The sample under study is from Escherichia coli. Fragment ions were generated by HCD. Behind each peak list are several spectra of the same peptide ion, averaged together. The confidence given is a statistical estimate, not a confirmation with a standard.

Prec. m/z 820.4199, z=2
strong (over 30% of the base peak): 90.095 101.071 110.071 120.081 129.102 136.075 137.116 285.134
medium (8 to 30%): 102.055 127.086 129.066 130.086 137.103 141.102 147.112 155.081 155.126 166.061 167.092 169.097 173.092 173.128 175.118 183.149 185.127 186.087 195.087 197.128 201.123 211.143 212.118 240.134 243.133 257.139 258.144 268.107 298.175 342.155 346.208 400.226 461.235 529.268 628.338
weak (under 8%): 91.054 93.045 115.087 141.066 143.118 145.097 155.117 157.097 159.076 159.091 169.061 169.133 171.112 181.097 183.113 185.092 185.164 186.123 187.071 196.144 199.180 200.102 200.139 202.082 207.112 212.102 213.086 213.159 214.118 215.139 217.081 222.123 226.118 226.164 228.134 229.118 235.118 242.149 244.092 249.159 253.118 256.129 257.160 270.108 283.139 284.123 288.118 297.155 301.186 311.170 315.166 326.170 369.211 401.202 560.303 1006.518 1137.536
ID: ATEKGFGFLEVDAQK, highly likely
Theoretical neutral mass: 1638.8253 Da | Matched intensity: 26% | Bonds covered: 6 of 14 | Protein: Exoribonuclease 2 (rnb, P30850) | Location: 28-42
Annotated peaks:
y1 147.112
y3 346.208
y4 461.235
y5 560.303
y9 1006.518
b2 173.092
y1-H2O 129.102
y1-NH3 130.086
y2-H2O 257.160
y2-NH3 258.144
b2-H2O 155.081
b3-H2O 284.123
a2 145.097
Imm-Q 101.071
Imm-E 102.055
Imm-F 120.081